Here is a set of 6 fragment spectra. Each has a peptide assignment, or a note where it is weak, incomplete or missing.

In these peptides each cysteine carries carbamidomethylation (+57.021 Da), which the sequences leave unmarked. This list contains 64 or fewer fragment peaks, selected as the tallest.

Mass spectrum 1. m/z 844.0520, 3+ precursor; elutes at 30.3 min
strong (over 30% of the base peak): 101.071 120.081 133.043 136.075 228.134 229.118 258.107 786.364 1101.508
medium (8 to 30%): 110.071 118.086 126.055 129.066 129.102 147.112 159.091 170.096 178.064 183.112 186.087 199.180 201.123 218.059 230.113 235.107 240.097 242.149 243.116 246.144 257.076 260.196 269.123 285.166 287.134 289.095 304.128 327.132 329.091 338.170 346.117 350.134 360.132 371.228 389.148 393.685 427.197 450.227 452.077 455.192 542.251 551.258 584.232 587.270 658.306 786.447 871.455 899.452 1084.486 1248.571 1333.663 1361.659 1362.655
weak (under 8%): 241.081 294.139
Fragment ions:
118.086 y1
246.144 y2
285.166 b2
587.270 b5
294.139 b5++
658.306 b6
786.364 b7
393.685 b7++
899.452 b8
450.227 b8++
1101.508 b10
551.258 b10++
1248.571 b11
1361.659 b12
228.134 y2-H2O
229.118 y2-NH3
389.148 y3-NH3
1084.486 b10-NH3
542.251 b10-H2O++
101.071 a1
871.455 a8
1333.663 a12
183.112 LS-H2O internal
186.087 QG internal
201.123 LS internal
218.059 GC internal
230.113 TQ internal
240.097 QE-H2O internal
242.149 QL internal
258.107 QE internal
269.123 GTQ-H2O internal
287.134 GTQ internal
289.095 CQ internal
346.117 QGC internal
350.134 SDF internal
360.132 CAQ internal
120.081 F immonium
133.043 C(cam) immonium
136.075 Y immonium
1362.655 b12 isotope
ID: QRAACAQLSDFLQEYGTQGCQV (90%)
Elemental formula: C105H164N32O37S2; Mass error: -1.4 ppm; Cleavages seen: 10 of 21; Organism: Equus caballus

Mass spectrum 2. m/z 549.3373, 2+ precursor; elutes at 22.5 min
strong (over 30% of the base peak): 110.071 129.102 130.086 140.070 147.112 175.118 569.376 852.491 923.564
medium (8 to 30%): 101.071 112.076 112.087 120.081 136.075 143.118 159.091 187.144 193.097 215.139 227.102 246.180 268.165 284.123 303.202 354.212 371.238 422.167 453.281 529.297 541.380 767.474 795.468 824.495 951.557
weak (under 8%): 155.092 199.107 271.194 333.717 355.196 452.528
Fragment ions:
147.112 y1
246.180 y2
303.202 y3
529.297 y5
215.139 b2
371.238 b3
569.376 b5
333.717 b6++
795.468 b7
852.491 b8
951.557 b9
129.102 y1-H2O
130.086 y1-NH3
354.212 b3-NH3
453.281 b4-NH3
187.144 a2
541.380 a5
767.474 a7
824.495 a8
923.564 a9
199.107 PE-CO internal
227.102 PE internal
284.123 PEG internal
112.087 R-NH3 immonium
ID: TLRVVPEGVK (99%)
Elemental formula: C49H88N14O14; Mass error: -0.4 ppm; Cleavages seen: 7 of 9; Organism: Equus caballus

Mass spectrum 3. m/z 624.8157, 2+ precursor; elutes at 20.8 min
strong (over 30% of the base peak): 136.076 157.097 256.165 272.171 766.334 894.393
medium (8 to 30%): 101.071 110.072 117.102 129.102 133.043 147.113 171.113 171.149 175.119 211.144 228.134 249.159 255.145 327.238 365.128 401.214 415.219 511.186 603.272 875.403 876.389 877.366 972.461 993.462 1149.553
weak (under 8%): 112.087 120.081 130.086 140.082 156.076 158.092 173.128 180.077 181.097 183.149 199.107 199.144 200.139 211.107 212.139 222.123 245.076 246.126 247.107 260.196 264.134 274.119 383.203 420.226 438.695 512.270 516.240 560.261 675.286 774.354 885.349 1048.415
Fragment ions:
175.119 y1
272.171 y2
401.214 y3
516.240 y4
603.272 y5
766.334 y6
894.393 y7
993.462 y8
1149.553 y10
157.097 b2
256.165 b3
158.092 y1-NH3
255.145 y2-NH3
383.203 y3-H2O
876.389 y7-H2O
877.366 y7-NH3
438.695 y7-H2O++
129.102 a2
171.149 VV-CO internal
199.144 VV internal
200.139 VQ-CO internal
228.134 VQ internal
245.076 DE internal
101.071 Q immonium
112.087 R-NH3 immonium
136.076 Y immonium
ID: VGVVQYSDEPR (99%)
Elemental formula: C54H85N15O19; Mass error: +1.8 ppm; Cleavages seen: 10 of 10; Organism: Equus caballus

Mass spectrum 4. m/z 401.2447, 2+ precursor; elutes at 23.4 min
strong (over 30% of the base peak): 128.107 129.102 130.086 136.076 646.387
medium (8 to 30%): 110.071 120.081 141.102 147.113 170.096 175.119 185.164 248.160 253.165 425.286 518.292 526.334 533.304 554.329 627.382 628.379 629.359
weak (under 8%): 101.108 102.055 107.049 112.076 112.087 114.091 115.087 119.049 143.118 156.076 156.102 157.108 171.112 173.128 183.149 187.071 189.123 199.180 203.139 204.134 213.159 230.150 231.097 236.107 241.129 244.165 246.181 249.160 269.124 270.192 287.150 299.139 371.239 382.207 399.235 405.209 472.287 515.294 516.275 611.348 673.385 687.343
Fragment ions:
147.113 y1
248.160 y2
673.385 y6
554.329 b5
129.102 y1-H2O
130.086 y1-NH3
230.150 y2-H2O
101.108 a1
526.334 a5
ID: KPQSLTK (40%)

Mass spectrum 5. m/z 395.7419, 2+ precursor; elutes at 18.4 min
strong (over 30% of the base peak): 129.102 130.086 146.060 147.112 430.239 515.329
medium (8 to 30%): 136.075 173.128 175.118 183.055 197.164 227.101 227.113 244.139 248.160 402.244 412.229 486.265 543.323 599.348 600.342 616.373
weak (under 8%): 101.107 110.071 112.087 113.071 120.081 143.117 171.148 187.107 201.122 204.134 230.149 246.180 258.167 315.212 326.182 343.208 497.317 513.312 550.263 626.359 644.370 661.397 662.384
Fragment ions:
147.112 y1
248.160 y2
662.384 y6
543.323 b5
644.370 b6
129.102 y1-H2O
130.086 y1-NH3
230.149 y2-H2O
626.359 b6-H2O
101.107 a1
515.329 a5
616.373 a6
ID: KQGTKTK (30%)

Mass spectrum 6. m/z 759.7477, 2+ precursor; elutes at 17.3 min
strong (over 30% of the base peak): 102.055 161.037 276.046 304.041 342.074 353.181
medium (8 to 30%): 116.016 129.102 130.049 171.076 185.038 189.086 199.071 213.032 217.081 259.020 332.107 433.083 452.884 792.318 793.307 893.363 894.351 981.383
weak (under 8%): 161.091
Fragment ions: nothing assigned
ID: unknown

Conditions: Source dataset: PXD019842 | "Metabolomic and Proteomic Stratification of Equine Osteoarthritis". The sample material stems from Equus caballus. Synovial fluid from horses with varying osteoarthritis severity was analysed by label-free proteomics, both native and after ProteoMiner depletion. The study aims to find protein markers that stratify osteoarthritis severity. The protease used was trypsin. Instrument for these spectra: Q Exactive.